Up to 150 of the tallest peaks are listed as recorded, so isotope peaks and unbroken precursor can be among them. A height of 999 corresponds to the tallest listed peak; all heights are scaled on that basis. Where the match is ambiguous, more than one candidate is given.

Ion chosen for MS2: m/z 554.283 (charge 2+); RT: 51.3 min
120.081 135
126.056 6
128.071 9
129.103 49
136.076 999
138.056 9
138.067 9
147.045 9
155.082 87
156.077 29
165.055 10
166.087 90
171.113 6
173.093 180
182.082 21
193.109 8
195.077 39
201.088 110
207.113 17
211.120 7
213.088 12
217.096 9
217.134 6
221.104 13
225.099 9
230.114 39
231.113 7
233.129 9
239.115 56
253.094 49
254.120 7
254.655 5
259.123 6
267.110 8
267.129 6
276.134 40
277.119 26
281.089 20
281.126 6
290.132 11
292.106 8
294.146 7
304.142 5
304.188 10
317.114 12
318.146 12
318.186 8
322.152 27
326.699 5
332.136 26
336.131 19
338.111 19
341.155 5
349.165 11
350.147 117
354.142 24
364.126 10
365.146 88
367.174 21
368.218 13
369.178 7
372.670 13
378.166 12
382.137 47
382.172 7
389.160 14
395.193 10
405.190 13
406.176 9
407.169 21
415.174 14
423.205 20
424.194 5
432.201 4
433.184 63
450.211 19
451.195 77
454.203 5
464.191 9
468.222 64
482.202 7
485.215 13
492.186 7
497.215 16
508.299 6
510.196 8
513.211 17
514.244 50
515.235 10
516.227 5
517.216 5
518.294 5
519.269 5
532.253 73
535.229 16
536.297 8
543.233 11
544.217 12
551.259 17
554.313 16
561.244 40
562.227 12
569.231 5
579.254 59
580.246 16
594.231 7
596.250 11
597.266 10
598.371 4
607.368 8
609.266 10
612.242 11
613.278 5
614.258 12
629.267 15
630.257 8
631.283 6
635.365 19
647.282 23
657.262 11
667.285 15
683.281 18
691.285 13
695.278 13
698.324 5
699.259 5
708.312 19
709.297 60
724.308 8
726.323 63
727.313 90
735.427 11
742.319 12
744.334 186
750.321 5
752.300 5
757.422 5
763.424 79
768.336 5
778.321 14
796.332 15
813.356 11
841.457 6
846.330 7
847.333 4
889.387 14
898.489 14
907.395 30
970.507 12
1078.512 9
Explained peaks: 182.082 [y1]; 841.457 [y6]; 970.507 [y7]; 267.110 [b2]; 536.297 [b4]; 635.365 [b5]; 318.186 [b5^2]; 763.424 [b6]; 519.269 [b4-17]; 239.115 [a2]; 508.299 [a4]; 607.368 [a5]; 735.427 [a6]; 136.076 [Y immonium]
First choice: HERIVQYY
Est. probability: 95%
PTMs: none
Molecular formula: C51H74N14O14
Calculated monoisotopic mass: 1106.5509 Da
Bond coverage: 6 of 7
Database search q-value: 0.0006
Neutral mass: 1106.551 Da
Stretches of unproven order: R3-I4

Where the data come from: Sample from Homo sapiens. Sample conditions: material: lung tumor tissue; clinical group: non-small cell lung carcinoma; extract: MHC class I immunoprecipitation (W6/32), eluted peptides. The samples were not digested with a protease. Analysis was carried out on orbitrap.